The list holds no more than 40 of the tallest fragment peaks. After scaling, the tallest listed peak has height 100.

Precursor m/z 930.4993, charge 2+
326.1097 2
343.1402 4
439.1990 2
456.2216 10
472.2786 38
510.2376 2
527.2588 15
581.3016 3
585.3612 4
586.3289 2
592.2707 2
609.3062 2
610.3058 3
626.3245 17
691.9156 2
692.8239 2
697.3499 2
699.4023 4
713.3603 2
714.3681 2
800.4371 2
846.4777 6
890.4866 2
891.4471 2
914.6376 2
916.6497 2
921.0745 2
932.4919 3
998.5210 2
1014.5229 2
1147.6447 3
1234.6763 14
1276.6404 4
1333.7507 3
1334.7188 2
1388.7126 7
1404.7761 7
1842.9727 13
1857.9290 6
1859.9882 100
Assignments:
472.28	y4
585.36	y5 +I
699.40	y6 +N
846.48	y7 +F
1147.64	y9 +SK(hib)
1234.68	y10 +S
1333.75	y11 +V
1404.78	y12 +A
343.14	b3 +NNN
456.22	b4 +L
527.26	b5 +A
626.32	b6 +V
713.36	b7 +S
1014.52	b9 +SK(hib)
581.30	b10^2+ +F
1388.71	b12 +NI
326.11	b3-17
439.20	b4-17
510.24	b5-17
609.31	b6-17
1859.99	precursor
Likeliest peptide: NNNLAVSSK(hib)FNIPDLK - 0.90
PTMs: hydroxyisobutyrylation on K9
Chemical formula: C82H134N22O27
Calculated mass: 1858.9789 Da
Bonds covered: 9 of 15
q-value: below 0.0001
Source protein: V-type proton ATPase subunit C 1 (Atp6v1c1, Q9Z1G3)
Position in protein: 29-44
Neutral mass: 1858.984 Da

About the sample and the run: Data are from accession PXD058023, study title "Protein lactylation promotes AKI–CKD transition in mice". The specimen is from Mus musculus. Recorded for this sample: material: kidney. The digest was prepared with trypsin. The instrument used was timsTOF Pro. Where isotope peaks gave a fragment's charge, it was converted to its singly charged m/z.